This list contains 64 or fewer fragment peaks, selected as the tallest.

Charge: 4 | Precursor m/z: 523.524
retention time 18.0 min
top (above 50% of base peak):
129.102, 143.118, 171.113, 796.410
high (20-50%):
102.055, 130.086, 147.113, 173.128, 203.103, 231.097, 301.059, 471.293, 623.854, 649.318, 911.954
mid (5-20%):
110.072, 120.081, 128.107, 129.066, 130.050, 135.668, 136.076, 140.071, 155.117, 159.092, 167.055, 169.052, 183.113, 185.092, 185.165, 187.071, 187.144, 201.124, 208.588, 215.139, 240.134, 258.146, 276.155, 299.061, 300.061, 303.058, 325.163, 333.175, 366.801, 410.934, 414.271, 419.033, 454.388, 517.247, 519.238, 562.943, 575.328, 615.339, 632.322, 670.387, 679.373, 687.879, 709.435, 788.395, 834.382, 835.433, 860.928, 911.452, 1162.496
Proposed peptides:
1. VAVTEGC(+57.02)QPSRVHAQGPGLK | 0.99
Mods: carbamidomethylation on C7
Elemental formula: C88H147N29O28S
Share of listed intensity explained: 65%
Bonds covered: 11 of 19
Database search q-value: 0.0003
Precursor neutral mass: 2090.067 Da
Residues the ladder does not order: V1-A2, G6-C7, S10-H13, A14-Q15, P17-L19
Matched peaks: a2 143.118; y1-H2O 129.102; b2 171.113; y15^2 796.410; y12^2 623.854; internal TE-CO 203.103; y1 147.113; y1-NH3 130.086; Imm-E 102.055; internal VT-CO 173.128; internal TE 231.097; y5 471.293; y17^2 911.452; internal VT 201.124; y16^2 860.928; Imm-H 110.072; y4 414.271; y13^2 687.879; internal PS 185.092; internal EG 187.071; y7 670.387; y13-NH3^2 679.373; y12-NH3^2 615.339; y11^2 575.328; internal VT-H2O 183.113

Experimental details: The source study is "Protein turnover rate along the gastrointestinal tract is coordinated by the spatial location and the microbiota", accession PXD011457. Derived from Mus musculus. The protease used was trypsin. Peptides were fragmented with HCD.